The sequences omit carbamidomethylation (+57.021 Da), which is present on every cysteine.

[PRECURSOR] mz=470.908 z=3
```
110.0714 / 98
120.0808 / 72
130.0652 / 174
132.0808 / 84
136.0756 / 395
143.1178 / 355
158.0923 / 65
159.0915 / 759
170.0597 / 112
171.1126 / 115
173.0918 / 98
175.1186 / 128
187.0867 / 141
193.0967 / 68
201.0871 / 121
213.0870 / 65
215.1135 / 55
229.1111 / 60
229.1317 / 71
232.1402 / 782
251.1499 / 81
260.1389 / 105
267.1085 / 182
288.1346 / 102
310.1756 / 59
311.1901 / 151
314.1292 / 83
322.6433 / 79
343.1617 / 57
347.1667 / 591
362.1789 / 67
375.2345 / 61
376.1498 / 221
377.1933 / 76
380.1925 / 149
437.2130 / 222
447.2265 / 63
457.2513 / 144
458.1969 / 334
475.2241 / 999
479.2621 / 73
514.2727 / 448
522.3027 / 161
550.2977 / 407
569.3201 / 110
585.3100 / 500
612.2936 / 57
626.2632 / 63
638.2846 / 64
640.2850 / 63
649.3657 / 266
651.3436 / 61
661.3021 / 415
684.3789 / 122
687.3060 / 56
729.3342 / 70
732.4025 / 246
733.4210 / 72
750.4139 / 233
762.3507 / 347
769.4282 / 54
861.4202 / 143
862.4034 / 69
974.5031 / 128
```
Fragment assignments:
m/z 175.1186: y1 +R
m/z 232.1402: y2 +G
m/z 347.1667: y3 +D
m/z 475.2241: y4 +Q
m/z 661.3021: y5 +W
m/z 762.3507: y6 +T
m/z 861.4202: y7 +V
m/z 974.5031: y8 +L
m/z 437.2130: b4
m/z 550.2977: b5 +L
m/z 649.3657: b6 +V
m/z 750.4139: b7 +T
m/z 158.0923: y1-NH3
m/z 215.1135: y2-NH3
m/z 458.1969: y4-NH3
m/z 229.1111: y4-H2O++
m/z 322.6433: y5-NH3++
m/z 732.4025: b7-H2O
m/z 522.3027: a5
m/z 251.1499: int(HL)
m/z 260.1389: int(TW-CO)
m/z 288.1346: int(TW)
m/z 110.0714: imm H
m/z 159.0915: imm W
Plausible peptides:
1. [+42.0106]-AVSHLVTWQDGR	very strong, 99%
Calculated mass: 1409.7052 Da
Matched intensity: 57%
Bonds covered: 8 of 11
Protein match: Sedoheptulokinase (SHPK, Q9UHJ6)
Protein positions: 120-131
Protein's organism: Homo sapiens
Probable co-eluting peptide: AEAAVESAVAGPQGR (3+), giving b2 201.0871, b4 343.1617, y4 457.2513, y5 514.2727, y6 585.3100, y7 684.3789

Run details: The sample was sourced from Homo sapiens. The peptides result from digestion with trypsin. Dissociation method: HCD.